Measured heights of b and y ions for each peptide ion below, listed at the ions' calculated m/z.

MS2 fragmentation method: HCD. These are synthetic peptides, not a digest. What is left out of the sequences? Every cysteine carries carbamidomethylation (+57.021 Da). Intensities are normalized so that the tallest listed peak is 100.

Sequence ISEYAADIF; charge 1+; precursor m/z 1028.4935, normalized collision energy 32
201.123, Intensität 72 [b2]
330.166, Intensität 100 [b3]
465.234, Intensität 54 [y4]
493.229, Intensität 53 [b4]
536.271, Intensität 34 [y5]
564.266, Intensität 44 [b5]
635.304, Intensität 25 [b6]
750.330, Intensität 99 [b7]

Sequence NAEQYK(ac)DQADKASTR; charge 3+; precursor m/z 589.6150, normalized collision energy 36
175.119, Intensität 15 [y1]
186.087, Intensität 46 [b2]
276.167, Intensität 8 [y2]
315.130, Intensität 31 [b3]
363.199, Intensität 36 [y3]
374.701, Intensität 2 [y7++]
434.236, Intensität 50 [y4]
438.730, Intensität 15 [y8++]
496.244, Intensität 37 [y9++]
562.331, Intensität 70 [y5]
581.297, Intensität 85 [y10++]
662.828, Intensität 80 [y11++]
677.358, Intensität 50 [y6]
726.857, Intensität 11 [y12++]
748.395, Intensität 47 [y7]
791.379, Intensität 13 [y13++]
826.897, Intensität 3 [y14++]
876.453, Intensität 58 [y8]
991.480, Intensität 100 [y9]
1161.586, Intensität 37 [y10]
1324.649, Intensität 18 [y11]

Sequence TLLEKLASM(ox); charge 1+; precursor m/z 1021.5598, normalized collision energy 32
166.053, Intensität 23 [y1]
215.139, Intensität 55 [b2]
253.085, Intensität 13 [y2]
328.223, Intensität 46 [b3]
457.266, Intensität 43 [b4]
565.301, Intensität 26 [y5]
585.361, Intensität 26 [b5]
694.344, Intensität 10 [y6]
698.445, Intensität 100 [b6]
769.482, Intensität 66 [b7]
807.428, Intensität 11 [y7]
856.514, Intensität 17 [b8]

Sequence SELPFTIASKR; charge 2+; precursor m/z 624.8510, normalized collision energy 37
175.119, Intensität 14 [y1]
217.082, Intensität 76 [b2]
303.214, Intensität 2 [y2]
330.166, Intensität 5 [b3]
390.246, Intensität 6 [y3]
411.745, Intensität 4 [y7++]
460.272, Intensität 30 [y8++]
461.283, Intensität 21 [y4]
516.814, Intensität 5 [y9++]
574.367, Intensität 17 [y5]
675.415, Intensität 49 [y6]
822.483, Intensität 32 [y7]
919.536, Intensität 100 [y8]
1032.620, Intensität 5 [y9]

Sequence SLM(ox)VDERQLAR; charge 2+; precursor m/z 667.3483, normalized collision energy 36
175.119, Intensität 41 [y1]
201.123, Intensität 20 [b2]
246.156, Intensität 5 [y2]
322.204, Intensität 16 [y5++]
348.159, Intensität 3 [b3]
359.240, Intensität 5 [y3]
386.725, Intensität 100 [y6++]
444.238, Intensität 4 [y7++]
487.299, Intensität 11 [y4]
493.773, Intensität 7 [y8++]
643.400, Intensität 3 [y5]
887.469, Intensität 3 [y7]
1159.578, Intensität 1 [b10]

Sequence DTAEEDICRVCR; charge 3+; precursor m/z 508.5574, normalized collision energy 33
175.119, Intensität 13 [y1]
217.082, Intensität 12 [b2]
335.150, Intensität 1 [y2]
375.679, Intensität 3 [y5++]
432.221, Intensität 24 [y6++]
434.218, Intensität 2 [y3]
489.734, Intensität 15 [y7++]
554.255, Intensität 33 [y8++]
618.777, Intensität 51 [y9++]
654.295, Intensität 100 [y10++]
704.819, Intensität 2 [y11++]

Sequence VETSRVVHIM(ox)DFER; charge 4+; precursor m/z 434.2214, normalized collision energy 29
175.119, Intensität 10 [y1]
229.118, Intensität 7 [b2]
341.198, Intensität 3 [b9+++]
357.150, Intensität 1 [y5++]
413.692, Intensität 9 [y6++]
451.230, Intensität 14 [y3]
482.221, Intensität 7 [y7++]
502.589, Intensität 56 [y12+++]
531.755, Intensität 1 [y8++]
545.603, Intensität 100 [y13+++]
566.257, Intensität 16 [y4]
573.299, Intensität 3 [b5]
581.290, Intensität 1 [y9++]
672.367, Intensität 17 [b6]
702.856, Intensität 3 [y11++]
713.292, Intensität 21 [y5]
771.436, Intensität 2 [b7]
826.376, Intensität 8 [y6]
963.435, Intensität 1 [y7]

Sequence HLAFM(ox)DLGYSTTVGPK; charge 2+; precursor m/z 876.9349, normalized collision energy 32
147.113, Intensität 5 [y1]
244.166, Intensität 15 [y2]
251.150, Intensität 100 [b2]
301.187, Intensität 40 [y3]
322.187, Intensität 16 [b3]
400.255, Intensität 10 [y4]
469.256, Intensität 8 [b4]
501.303, Intensität 10 [y5]
602.351, Intensität 8 [y6]
689.383, Intensität 11 [y7]
731.318, Intensität 7 [b6]
844.402, Intensität 8 [b7]
852.446, Intensität 5 [y8]
909.468, Intensität 23 [y9]
1022.552, Intensität 19 [y10]
1137.579, Intensität 12 [y11]
1284.614, Intensität 7 [y12]
1431.682, Intensität 5 [y13]
1502.720, Intensität 28 [y14]
1615.804, Intensität 5 [y15]

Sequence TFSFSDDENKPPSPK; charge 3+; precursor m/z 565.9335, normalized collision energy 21
249.123, Intensität 20 [b2]
336.155, Intensität 2 [b3]
525.303, Intensität 2 [y5]
563.772, Intensität 1 [y10++]
607.288, Intensität 6 [y11++]
680.823, Intensität 9 [y12++]
724.339, Intensität 100 [y13++]
797.873, Intensität 3 [y14++]

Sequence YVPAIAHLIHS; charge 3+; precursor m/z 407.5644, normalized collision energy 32
106.050, Intensität 3 [y1]
235.142, Intensität 100 [y4++]
243.109, Intensität 33 [y2]
263.139, Intensität 8 [b2]
303.672, Intensität 6 [y5++]
339.190, Intensität 7 [y6++]
356.193, Intensität 11 [y3]
395.732, Intensität 6 [y7++]
431.251, Intensität 10 [y8++]
469.277, Intensität 8 [y4]
479.777, Intensität 11 [y9++]
606.336, Intensität 11 [y5]
677.373, Intensität 16 [y6]
790.457, Intensität 8 [y7]
861.494, Intensität 9 [y8]